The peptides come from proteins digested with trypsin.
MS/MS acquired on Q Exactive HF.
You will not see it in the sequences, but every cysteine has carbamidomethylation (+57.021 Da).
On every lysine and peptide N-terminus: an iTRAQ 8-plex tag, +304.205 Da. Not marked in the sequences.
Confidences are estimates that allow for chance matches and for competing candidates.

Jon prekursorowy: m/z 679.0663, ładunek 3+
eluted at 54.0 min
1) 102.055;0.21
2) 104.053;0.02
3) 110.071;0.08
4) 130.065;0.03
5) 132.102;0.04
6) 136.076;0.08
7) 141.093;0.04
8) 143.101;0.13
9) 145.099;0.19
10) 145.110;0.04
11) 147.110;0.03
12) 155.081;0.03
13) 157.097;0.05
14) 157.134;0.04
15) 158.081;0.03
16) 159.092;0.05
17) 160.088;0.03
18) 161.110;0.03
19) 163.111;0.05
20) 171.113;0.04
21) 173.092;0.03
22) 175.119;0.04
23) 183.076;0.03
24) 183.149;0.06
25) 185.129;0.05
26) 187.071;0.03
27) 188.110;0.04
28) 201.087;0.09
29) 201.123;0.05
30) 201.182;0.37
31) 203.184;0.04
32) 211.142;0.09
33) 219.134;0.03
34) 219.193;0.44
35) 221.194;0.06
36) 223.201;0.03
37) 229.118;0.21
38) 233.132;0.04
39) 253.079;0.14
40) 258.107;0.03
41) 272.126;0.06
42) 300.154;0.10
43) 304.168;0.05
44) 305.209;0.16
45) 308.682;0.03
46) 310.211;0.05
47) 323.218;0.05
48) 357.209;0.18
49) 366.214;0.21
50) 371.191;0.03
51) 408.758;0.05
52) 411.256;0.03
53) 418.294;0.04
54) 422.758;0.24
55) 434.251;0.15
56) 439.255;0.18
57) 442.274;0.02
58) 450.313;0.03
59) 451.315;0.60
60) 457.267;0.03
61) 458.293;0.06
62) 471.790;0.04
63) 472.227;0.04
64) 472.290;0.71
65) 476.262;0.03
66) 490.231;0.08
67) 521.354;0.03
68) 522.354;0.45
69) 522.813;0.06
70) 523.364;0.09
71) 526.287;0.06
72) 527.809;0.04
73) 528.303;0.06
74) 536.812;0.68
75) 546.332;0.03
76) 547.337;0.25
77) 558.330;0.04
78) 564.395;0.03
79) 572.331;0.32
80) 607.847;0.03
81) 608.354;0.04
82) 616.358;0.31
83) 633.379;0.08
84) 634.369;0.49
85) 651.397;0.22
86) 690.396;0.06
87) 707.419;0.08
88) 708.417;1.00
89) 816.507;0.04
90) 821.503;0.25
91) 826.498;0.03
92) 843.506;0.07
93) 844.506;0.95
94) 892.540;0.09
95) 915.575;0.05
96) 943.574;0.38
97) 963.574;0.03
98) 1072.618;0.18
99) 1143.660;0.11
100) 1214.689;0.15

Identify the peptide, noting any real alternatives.
ELSPLVEAALGEAK (prob. 0.99)

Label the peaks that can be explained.
102.06: imm(E)
157.13: internal-AL-CO
171.11: internal-LG
173.09: internal-EA-CO
183.08: internal-EA-H2O
183.15: internal-PL-CO
185.13: internal-AL
187.07: internal-GE
201.09: internal-EA
201.12: internal-LS
211.14: internal-PL
229.12: internal-VE
258.11: internal-GEA
300.15: internal-VEA
305.21: whole tag
310.21: internal-PLV
371.19: internal-VEAA
411.26: y5(2+)
434.25: b1
439.26: internal-PLVE
451.32: y1
522.35: y2
547.34: b2
616.36: b3-H2O
634.37: b3
651.40: y3
708.42: y4
816.51: a5
821.50: y5
826.50: b5-H2O
844.51: b5
892.54: y6
915.58: a6
943.57: b6
963.57: y7
1072.62: b7
1143.66: b8
1214.69: b9